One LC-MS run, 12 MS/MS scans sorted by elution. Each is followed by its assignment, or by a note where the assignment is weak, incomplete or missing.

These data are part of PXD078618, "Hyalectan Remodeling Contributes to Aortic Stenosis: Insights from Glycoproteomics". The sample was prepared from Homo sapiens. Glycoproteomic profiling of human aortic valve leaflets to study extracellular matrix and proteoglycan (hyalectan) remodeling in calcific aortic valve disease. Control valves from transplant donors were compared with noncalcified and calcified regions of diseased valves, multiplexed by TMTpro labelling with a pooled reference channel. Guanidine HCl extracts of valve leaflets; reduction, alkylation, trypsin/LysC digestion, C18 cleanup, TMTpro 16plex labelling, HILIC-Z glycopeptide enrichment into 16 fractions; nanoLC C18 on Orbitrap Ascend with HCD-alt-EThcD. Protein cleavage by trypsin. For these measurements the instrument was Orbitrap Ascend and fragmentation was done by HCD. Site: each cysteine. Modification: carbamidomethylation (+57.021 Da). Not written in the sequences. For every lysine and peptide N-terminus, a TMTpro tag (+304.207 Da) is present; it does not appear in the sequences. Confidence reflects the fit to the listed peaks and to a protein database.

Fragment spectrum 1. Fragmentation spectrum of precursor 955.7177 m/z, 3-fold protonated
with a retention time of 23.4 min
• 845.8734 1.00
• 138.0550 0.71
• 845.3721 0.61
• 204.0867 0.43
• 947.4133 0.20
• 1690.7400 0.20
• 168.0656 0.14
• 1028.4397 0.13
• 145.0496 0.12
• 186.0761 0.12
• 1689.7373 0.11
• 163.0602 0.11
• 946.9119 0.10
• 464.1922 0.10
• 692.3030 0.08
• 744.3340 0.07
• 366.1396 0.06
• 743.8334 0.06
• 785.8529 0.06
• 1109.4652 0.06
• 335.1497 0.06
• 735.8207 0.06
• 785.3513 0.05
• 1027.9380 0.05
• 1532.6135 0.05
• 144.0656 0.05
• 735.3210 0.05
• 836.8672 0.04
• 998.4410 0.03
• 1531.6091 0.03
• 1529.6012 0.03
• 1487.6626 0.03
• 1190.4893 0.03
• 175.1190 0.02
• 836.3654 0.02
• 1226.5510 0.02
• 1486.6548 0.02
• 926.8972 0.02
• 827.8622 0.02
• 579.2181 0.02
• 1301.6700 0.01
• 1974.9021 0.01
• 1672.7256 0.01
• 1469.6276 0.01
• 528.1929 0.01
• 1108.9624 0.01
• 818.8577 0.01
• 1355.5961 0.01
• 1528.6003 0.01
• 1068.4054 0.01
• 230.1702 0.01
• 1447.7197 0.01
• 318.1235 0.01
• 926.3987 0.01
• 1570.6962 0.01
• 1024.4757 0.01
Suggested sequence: N[Glycan:HexNAc2Hex6]CTDIDECR
Posterior probability: 0.90
Alternative assignments: -
Molecular formula: C103[13C]7H182N18[15N]2O63S2
Error: +1.5 ppm
Matched intensity: 80%
Neutral mass: 2864.131 Da
Assignments:
138.06	ox HexNAc fragment
144.07	ox HexNAc fragment
168.07	ox HexNAc-2H2O
175.12	y1
186.08	ox HexNAc-H2O
204.09	ox HexNAc
318.12	y2-NH3
335.15	y2
366.14	ox HexHexNAc
464.19	y3
528.19	ox Hex2HexNAc
579.22	y4
692.30	y5
743.83	Y0 2+
744.33	Y0 2+ isotope
845.37	Y1 2+
845.87	Y1 2+ isotope
946.91	Y2 2+
947.41	Y2 2+ isotope
1027.94	Y3 2+
1068.41	y8
1108.96	Y4 2+
1486.65	Y0
1487.66	Y0 isotope
1689.74	Y1
1690.74	Y1 isotope

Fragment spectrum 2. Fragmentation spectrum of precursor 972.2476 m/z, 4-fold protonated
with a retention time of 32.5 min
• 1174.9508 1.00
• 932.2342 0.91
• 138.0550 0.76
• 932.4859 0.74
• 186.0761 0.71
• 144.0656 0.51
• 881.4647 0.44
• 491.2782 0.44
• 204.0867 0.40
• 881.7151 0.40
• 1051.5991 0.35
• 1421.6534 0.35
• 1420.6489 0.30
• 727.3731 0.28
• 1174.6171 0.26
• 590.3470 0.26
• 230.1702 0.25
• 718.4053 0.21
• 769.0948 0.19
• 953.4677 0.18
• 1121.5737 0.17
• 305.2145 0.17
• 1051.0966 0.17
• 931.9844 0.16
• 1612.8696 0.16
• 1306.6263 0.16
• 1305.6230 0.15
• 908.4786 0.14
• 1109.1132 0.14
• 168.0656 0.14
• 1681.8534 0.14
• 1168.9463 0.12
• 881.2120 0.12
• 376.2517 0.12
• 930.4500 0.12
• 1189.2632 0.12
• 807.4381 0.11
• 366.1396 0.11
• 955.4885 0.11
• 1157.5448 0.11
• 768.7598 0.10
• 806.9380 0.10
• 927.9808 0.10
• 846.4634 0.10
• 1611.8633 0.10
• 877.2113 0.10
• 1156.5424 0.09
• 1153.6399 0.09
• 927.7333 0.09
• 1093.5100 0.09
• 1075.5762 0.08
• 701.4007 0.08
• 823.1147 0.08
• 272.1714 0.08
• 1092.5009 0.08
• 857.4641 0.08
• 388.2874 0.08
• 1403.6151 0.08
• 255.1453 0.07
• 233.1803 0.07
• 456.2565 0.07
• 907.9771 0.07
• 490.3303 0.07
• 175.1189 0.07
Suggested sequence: not identified
Neutral mass: 3884.961 Da

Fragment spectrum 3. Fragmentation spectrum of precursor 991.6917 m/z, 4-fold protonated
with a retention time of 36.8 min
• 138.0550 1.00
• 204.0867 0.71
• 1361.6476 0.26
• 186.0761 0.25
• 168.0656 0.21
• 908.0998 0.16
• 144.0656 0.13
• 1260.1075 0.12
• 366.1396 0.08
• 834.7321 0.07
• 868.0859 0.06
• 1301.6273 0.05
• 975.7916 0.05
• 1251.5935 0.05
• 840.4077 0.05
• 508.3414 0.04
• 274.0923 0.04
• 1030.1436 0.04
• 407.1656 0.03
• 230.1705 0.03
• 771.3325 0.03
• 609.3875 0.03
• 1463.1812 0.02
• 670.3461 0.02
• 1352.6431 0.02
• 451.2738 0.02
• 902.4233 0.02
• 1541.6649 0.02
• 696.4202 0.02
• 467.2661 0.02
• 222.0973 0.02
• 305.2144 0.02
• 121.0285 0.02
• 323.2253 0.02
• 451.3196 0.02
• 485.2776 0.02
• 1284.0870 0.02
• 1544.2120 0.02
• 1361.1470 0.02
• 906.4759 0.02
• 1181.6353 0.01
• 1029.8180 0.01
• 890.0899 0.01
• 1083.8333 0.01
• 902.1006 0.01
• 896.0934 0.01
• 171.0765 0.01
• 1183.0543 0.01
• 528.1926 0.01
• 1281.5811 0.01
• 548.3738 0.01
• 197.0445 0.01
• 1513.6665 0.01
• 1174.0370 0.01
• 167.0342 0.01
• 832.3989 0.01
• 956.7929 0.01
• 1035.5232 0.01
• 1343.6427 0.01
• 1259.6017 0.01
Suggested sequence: CIGRDECWCPAN[Glycan:HexNAc4Hex3Fuc1]STGK
Posterior probability: 0.90
Alternative assignments: -
Molecular formula: C148[13C]14H261N31[15N]4O72S3
Error: +0.7 ppm
Matched intensity: 82%
Neutral mass: 3962.738 Da
Assignments:
138.06	ox HexNAc fragment
144.07	ox HexNAc fragment
168.07	ox HexNAc-2H2O
186.08	ox HexNAc-H2O
204.09	ox HexNAc
305.21	cleaved tag
366.14	ox HexHexNAc
451.32	y1
508.34	y2
528.19	ox Hex2HexNAc
609.39	y3
696.42	y4
771.33	b9 2+
840.41	Y0 3+
906.48	b5
908.10	Y1 3+
956.79	Y1+Fuc 3+
975.79	Y2 3+
1029.82	Y3 3+
1030.14	Y3 3+ isotope
1035.52	b6
1083.83	Y4 3+
1260.11	Y0 2+
1361.65	Y1 2+
1463.18	Y2 2+
1513.67	a9
1541.66	b9
1544.21	Y3 2+

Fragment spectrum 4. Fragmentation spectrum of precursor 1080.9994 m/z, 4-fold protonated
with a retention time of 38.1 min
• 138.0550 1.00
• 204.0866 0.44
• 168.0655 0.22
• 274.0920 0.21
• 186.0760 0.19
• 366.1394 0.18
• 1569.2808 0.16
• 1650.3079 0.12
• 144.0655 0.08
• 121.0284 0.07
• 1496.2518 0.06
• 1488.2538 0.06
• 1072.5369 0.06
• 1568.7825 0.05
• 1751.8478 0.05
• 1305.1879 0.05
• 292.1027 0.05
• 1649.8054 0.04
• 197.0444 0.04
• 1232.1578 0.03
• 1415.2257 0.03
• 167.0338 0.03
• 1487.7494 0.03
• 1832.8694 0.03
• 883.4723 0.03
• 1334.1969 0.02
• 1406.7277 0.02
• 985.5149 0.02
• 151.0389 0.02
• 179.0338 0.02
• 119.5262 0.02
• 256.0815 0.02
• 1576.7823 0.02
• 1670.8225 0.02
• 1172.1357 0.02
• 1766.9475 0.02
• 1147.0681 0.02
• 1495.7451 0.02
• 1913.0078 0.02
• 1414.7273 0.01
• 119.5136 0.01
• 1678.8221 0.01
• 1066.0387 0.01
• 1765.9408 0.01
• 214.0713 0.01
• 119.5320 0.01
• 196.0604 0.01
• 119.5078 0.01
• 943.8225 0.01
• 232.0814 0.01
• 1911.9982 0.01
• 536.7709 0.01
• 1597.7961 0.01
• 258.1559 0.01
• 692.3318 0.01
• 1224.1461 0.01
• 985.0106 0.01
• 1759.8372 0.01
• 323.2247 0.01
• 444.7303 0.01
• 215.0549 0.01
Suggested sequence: unidentified
Neutral mass: 4319.968 Da

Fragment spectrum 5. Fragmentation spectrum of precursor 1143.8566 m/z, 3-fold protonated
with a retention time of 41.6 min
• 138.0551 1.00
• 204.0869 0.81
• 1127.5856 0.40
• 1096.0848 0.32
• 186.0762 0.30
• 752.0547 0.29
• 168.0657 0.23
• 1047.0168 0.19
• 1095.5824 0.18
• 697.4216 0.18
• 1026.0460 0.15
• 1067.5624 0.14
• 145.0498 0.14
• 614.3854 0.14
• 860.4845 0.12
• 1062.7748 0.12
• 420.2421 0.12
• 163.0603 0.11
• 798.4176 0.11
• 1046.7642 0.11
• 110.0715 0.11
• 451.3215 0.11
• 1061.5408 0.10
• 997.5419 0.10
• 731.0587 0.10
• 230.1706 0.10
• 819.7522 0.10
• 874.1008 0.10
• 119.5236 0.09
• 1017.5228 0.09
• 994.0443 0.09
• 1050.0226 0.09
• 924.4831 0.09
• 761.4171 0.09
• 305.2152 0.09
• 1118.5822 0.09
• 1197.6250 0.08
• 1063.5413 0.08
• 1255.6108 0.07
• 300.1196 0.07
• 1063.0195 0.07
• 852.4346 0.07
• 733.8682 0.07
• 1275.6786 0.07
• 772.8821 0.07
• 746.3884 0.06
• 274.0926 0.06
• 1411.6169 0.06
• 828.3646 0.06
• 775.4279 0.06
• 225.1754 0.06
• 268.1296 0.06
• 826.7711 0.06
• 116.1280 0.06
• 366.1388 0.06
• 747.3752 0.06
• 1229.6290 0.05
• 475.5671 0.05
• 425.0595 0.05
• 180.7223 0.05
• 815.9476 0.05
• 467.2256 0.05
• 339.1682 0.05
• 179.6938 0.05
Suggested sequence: DLN[Glycan:HexNAc2Hex6]ETIHYM[Oxidation]YK
Posterior probability: 0.90
Alternative assignments: -
Molecular formula: C132[13C]14H231N19[15N]4O67S
Error: +0.9 ppm
Matched intensity: 50%
Neutral mass: 3428.548 Da
Assignments:
110.07	immonium H
138.06	ox HexNAc fragment
168.07	ox HexNAc-2H2O
186.08	ox HexNAc-H2O
204.09	ox HexNAc
305.22	cleaved tag
366.14	ox HexHexNAc
420.24	b1
451.32	y1
614.39	y2
697.42	y3-CH4SO
752.05	Y1 3+
761.42	y3
819.75	Y2 3+
860.48	y4-CH4SO
924.48	y4
997.54	y5-CH4SO
1026.05	Y0 2+
1061.54	y5
1275.68	y7

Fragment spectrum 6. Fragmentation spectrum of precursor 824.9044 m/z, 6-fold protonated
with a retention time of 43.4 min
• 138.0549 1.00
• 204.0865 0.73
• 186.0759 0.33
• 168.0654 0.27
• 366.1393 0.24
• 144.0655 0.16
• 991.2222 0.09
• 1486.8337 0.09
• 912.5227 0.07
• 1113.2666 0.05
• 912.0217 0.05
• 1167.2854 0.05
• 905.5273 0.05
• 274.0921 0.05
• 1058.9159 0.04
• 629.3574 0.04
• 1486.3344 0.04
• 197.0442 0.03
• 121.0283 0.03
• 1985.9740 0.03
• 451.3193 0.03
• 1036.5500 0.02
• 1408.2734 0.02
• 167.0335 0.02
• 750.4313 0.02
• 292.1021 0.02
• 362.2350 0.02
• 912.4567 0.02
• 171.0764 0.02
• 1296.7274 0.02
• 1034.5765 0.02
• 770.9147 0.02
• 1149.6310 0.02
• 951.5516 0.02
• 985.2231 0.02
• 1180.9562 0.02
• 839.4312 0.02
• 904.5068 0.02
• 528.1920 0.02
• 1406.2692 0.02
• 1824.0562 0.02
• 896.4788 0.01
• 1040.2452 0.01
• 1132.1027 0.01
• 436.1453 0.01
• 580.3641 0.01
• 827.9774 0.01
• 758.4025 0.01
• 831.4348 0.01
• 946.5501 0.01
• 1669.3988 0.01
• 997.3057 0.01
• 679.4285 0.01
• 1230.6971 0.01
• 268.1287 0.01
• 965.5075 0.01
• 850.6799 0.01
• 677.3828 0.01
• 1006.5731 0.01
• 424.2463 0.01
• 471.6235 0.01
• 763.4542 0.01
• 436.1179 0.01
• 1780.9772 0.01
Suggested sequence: NETLALPAESKTPEVEK with an N-glycan of about 2175 Da, composition not settled, taking the precursor as the M+1 isotope peak
Posterior probability: 0.90
Alternative assignments: -
Neutral mass: 4943.383 Da
Assignments:
138.05	ox HexNAc fragment
144.07	ox HexNAc fragment
168.07	ox HexNAc-2H2O
186.08	ox HexNAc-H2O
204.09	ox HexNAc
366.14	ox HexHexNAc
451.32	y1
528.19	ox Hex2HexNAc
580.36	y2
679.43	y3
750.43	internal-ESKT
763.45	y8 2+
827.98	y9 2+
905.53	y5
912.02	y11 2+
912.52	y11 2+ isotope
946.55	b6
991.22	Y1 3+
1006.57	y6
1058.92	Y2 3+
1486.33	Y1 2+
1486.83	Y1 2+ isotope

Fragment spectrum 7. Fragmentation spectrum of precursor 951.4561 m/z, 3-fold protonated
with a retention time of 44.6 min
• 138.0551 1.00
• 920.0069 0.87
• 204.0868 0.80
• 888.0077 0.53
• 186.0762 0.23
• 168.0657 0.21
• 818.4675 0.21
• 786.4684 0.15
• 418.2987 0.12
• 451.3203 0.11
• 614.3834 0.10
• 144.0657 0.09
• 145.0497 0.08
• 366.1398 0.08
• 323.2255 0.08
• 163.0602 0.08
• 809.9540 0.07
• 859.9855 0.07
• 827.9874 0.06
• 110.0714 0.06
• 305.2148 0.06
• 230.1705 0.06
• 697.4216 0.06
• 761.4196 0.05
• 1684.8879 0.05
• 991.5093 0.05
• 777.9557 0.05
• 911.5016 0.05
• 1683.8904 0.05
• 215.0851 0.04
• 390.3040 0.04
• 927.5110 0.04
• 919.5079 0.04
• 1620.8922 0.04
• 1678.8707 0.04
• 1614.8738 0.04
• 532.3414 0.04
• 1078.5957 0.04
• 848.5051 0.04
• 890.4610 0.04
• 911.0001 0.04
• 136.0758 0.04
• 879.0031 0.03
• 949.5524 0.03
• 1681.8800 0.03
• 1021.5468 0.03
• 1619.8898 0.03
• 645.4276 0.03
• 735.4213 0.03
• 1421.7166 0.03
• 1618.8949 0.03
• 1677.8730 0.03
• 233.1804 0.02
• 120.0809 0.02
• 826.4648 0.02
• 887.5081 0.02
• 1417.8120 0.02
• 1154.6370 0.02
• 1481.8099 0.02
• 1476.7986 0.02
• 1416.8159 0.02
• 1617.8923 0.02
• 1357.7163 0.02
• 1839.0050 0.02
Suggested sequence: IN[Glycan:HexNAc2Hex5]ITEM[Oxidation]YK
Posterior probability: 0.90
Alternative assignments: -
Molecular formula: C107[13C]14H200N14[15N]4O56S
Error: +1.3 ppm
Matched intensity: 67%
Neutral mass: 2851.346 Da
Assignments:
136.08	immonium Y
138.06	ox HexNAc fragment
144.07	ox HexNAc fragment
168.07	ox HexNAc-2H2O
186.08	ox HexNAc-H2O
204.09	ox HexNAc
305.21	cleaved tag
366.14	ox HexHexNAc
390.30	a1
418.30	b1
451.32	y1
532.34	b2
614.38	y2
645.43	b3
697.42	y3-CH4SO
761.42	y3
818.47	Y0 2+
826.46	y4-CH4SO
890.46	y4
920.01	Y1 2+
927.51	y5-CH4SO
991.51	y5
1021.55	Y2 2+
1154.64	y7-CH4SO
1839.01	Y1

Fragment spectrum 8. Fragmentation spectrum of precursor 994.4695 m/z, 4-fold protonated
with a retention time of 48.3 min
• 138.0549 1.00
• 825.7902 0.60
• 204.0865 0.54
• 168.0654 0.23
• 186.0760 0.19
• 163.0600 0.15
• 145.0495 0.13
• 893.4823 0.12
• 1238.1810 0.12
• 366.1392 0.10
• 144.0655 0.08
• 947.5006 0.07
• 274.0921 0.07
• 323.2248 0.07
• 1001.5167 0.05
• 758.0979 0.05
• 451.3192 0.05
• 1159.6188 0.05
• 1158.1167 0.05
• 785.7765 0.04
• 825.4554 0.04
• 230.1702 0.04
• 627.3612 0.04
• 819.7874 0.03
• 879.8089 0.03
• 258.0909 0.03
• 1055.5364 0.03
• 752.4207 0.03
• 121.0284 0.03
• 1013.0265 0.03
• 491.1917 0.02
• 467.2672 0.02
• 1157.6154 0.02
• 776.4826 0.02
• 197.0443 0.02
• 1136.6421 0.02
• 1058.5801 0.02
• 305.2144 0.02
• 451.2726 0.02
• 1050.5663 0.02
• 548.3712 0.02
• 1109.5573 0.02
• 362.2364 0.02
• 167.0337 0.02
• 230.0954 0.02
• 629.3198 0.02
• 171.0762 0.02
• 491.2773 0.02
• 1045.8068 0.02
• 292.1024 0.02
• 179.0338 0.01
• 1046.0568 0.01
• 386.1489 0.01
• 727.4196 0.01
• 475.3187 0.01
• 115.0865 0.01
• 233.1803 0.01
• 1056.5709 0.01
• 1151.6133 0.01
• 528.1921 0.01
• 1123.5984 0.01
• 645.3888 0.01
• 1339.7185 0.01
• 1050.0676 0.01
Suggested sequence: GELNTSIFSSRPIDK with an N-glycan of about 1703 Da, composition not settled
Posterior probability: 0.90
Alternative assignments: -
Neutral mass: 3973.849 Da
Assignments:
138.05	ox HexNAc fragment
144.07	ox HexNAc fragment
168.07	ox HexNAc-2H2O
186.08	ox HexNAc-H2O
204.09	ox HexNAc
305.21	cleaved tag
362.24	b1
366.14	ox HexHexNAc
451.32	y1
491.28	b2
528.19	ox Hex2HexNAc
627.36	y8 2+
727.42	y10 2+
758.10	Y0 3+
776.48	y4
825.79	Y1 3+
893.48	Y2 3+
1001.52	Y4 3+
1055.54	Y5 3+
1136.64	Y0 2+
1238.18	Y1 2+
1339.72	Y2 2+

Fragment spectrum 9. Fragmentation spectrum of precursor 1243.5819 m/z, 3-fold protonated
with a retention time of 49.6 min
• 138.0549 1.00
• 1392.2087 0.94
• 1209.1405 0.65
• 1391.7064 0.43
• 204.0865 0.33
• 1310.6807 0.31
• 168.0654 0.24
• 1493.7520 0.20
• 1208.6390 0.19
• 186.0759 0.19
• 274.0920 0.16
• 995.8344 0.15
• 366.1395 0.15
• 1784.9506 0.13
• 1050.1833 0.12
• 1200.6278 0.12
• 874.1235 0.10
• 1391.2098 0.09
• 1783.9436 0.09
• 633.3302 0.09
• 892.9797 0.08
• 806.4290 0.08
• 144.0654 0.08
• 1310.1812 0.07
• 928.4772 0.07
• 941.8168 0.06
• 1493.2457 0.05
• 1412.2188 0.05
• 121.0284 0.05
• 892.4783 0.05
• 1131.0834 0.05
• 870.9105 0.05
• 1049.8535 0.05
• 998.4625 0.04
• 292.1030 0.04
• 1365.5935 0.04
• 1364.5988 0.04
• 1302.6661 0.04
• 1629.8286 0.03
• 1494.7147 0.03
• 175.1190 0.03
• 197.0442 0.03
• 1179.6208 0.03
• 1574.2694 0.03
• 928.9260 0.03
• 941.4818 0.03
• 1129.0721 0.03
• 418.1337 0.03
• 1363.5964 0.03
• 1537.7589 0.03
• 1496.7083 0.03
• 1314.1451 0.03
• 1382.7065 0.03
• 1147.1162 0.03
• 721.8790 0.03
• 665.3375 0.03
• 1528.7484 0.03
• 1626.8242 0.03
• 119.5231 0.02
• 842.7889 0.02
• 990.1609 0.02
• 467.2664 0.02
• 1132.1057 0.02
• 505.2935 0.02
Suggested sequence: not identified
Neutral mass: 3727.724 Da

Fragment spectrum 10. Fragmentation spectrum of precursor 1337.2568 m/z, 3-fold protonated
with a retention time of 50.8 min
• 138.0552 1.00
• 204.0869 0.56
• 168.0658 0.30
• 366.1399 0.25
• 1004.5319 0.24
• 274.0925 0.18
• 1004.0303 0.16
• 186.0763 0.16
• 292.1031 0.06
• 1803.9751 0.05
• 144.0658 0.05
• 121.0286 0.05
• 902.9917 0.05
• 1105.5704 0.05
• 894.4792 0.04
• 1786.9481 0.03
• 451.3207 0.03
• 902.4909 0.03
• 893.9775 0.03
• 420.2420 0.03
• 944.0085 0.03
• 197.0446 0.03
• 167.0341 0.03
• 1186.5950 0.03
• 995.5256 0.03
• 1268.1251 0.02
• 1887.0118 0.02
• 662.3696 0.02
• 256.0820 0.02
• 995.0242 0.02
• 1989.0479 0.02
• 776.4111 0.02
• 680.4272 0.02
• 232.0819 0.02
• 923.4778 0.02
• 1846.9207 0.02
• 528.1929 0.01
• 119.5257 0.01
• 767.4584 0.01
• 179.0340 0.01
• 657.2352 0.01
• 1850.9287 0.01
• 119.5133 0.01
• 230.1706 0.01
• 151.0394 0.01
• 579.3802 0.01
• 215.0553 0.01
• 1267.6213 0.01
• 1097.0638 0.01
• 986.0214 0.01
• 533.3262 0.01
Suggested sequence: DIENFN[Glycan:HexNAc4Hex5NeuAc2]STQK at M+1
Posterior probability: 0.90
Alternative assignments: -
Molecular formula: C150[13C]14H264N22[15N]4O87
Matched intensity: 88%
Neutral mass: 4008.749 Da (M+1 peak)
Assignments:
138.06	ox HexNAc fragment
144.07	ox HexNAc fragment
168.07	ox HexNAc-2H2O
186.08	ox HexNAc-H2O
204.09	ox HexNAc
274.09	ox NeuAc-H2O
292.10	ox NeuAc
366.14	ox HexHexNAc
420.24	b1
451.32	y1
528.19	ox Hex2HexNAc
533.33	b2
579.38	y2
657.24	ox HexHexNAcNeuAc
662.37	b3
680.43	y3
767.46	y4
776.41	b4
902.49	Y0 2+
902.99	Y0 2+ isotope
923.48	b5
1004.03	Y1 2+
1004.53	Y1 2+ isotope
1105.57	Y2 2+
1186.60	Y3 2+
1267.62	Y4 2+
1268.13	Y4 2+ isotope
1803.98	Y0

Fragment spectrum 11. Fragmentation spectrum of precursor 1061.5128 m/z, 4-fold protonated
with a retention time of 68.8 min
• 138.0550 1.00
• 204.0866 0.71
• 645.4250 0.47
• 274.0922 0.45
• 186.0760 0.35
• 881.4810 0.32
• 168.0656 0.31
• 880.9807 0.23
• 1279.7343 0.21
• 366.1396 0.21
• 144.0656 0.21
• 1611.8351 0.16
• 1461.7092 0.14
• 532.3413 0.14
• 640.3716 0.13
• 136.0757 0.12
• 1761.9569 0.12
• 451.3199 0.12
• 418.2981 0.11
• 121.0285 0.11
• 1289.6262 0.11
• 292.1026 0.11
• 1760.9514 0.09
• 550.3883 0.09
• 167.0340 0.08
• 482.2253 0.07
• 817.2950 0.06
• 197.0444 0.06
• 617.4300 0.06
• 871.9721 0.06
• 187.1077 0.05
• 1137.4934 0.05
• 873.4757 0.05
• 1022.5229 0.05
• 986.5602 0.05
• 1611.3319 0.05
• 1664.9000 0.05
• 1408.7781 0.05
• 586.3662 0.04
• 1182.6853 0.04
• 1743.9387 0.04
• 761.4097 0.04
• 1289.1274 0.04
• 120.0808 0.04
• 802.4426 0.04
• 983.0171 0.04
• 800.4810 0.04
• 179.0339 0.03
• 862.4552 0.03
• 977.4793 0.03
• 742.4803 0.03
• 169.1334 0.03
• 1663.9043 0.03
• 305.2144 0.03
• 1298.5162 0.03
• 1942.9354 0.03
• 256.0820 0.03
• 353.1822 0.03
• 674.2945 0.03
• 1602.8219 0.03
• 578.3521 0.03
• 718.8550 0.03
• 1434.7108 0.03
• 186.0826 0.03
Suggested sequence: INLPPSTGCGCPPGTEPPVLASEVQALR plus O-linked sugar of composition HexNAc2Hex2NeuAc1 (+1021.360 Da), site not determined
Posterior probability: 0.90
Alternative assignments: -
Neutral mass: 4242.022 Da
Assignments:
138.06	ox HexNAc fragment
144.07	ox HexNAc fragment
168.07	ox HexNAc-2H2O
186.08	ox HexNAc-H2O
204.09	ox HexNAc
274.09	ox NeuAc-H2O
292.10	ox NeuAc
305.21	cleaved tag
353.18	internal-PPGT
366.14	ox HexHexNAc
418.30	b1
482.23	internal-PPGTE
532.34	b2
586.37	y5
617.43	a3
640.37	y12 2+
645.43	b3
742.48	b4
802.44	y7
871.97	y17-H2O 2+
873.48	y8
880.98	y17 2+
881.48	y17 2+ isotope
986.56	y9
1182.69	y11
1279.73	y12
1289.13	y25 2+
1289.63	y25 2+ isotope
1408.78	y13
1461.71	b11
1611.33	Y0 2+
1611.84	Y0 2+ isotope
1663.90	y16
1664.90	y16 isotope
1743.94	y17-NH3
1760.95	y17
1761.96	y17 isotope
1942.94	b16

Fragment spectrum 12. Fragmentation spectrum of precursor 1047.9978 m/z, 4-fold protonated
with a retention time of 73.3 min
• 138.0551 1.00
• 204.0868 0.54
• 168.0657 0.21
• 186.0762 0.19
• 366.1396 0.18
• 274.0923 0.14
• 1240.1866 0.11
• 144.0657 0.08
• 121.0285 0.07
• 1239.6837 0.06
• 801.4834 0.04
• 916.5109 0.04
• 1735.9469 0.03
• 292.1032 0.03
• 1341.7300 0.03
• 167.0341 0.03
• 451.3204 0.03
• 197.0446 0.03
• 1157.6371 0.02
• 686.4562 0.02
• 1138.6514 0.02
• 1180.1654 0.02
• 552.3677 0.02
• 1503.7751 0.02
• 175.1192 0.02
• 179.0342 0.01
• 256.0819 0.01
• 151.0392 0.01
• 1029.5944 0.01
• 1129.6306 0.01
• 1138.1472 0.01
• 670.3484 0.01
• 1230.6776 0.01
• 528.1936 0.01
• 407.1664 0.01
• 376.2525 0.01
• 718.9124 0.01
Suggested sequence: no confident match
Neutral mass: 4187.962 Da